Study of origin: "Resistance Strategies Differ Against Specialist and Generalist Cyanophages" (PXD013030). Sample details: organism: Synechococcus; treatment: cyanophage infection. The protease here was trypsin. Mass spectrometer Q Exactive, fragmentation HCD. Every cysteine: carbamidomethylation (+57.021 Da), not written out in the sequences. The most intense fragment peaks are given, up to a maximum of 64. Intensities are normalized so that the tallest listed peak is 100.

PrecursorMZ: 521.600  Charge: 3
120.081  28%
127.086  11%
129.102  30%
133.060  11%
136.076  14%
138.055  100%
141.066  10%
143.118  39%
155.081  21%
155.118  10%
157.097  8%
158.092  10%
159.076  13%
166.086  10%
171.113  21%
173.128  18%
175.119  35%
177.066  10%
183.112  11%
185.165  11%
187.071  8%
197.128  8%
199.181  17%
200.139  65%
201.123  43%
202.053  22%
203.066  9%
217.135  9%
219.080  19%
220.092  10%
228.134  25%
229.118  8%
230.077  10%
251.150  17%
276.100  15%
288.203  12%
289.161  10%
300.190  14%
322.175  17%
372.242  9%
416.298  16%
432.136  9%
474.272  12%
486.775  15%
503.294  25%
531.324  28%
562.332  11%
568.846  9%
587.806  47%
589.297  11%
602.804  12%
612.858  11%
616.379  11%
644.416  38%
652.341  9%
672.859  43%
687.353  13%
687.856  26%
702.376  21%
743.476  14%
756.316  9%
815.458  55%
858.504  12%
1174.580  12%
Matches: {"AM[+15.9949]GLSDNDVLDKLR": 0.99}
Mods: oxidation on M2; Elemental formula: C64H111N19O24S; Residues whose order the peaks leave open: A1-M2, S5-D6, V9-L10
Labelled peaks:
200.139 → y3-NH3²⁺
587.806 → y10²⁺
672.859 → y12²⁺
175.119 → y1
531.324 → y4
155.081 → b2-CH4SO
219.080 → b2
416.298 → y3
276.100 → b3
486.775 → y8²⁺
743.476 → y6
288.203 → y2
858.504 → y7
158.092 → y1-NH3
432.136 → internal-SDND
756.316 → b8-CH4SO
372.242 → y6²⁺